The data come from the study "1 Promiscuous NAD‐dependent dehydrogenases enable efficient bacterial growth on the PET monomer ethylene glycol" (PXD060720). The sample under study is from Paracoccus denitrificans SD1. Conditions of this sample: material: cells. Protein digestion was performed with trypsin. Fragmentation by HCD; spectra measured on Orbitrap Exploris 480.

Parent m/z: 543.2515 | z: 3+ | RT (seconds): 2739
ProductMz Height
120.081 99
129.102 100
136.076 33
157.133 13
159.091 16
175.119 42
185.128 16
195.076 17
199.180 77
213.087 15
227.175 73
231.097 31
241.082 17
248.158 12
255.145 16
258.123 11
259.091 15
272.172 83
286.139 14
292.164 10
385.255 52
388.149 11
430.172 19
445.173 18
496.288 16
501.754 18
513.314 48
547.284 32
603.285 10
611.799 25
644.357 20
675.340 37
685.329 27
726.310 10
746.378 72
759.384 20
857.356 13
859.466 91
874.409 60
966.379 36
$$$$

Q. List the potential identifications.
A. EEFGYKN[+0.9840]DMQIPR 99%

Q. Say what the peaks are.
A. 120.081 imm. F, 136.076 imm. Y, 175.119 y1, 231.097 a2, 241.082 b2-H2O, 255.145 y2-NH3, 259.091 b2, 272.172 y2, 292.164 int(YK), 385.255 y3, 388.149 b3-H2O, 445.173 b4-H2O, 496.288 y4-NH3, 501.754 y8²⁺, 513.314 y4, 603.285 y10-NH3²⁺, 611.799 y10²⁺, 644.357 y5, 685.329 y11²⁺, 759.384 y6, 874.409 y7, 966.379 b8-H2O

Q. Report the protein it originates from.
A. Large ribosomal subunit protein uL5 (rplE, A1B039), residues 25 to 37.

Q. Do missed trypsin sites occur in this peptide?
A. The chain stayed uncut after K6, which makes 1.

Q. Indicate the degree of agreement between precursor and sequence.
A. The theoretical value, m/z 543.2522, yields a relative error of -1.3 ppm.

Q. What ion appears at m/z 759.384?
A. The ion y6 accounts for m/z 759.384: the last 6 residues (DMQIPR), charge 1+.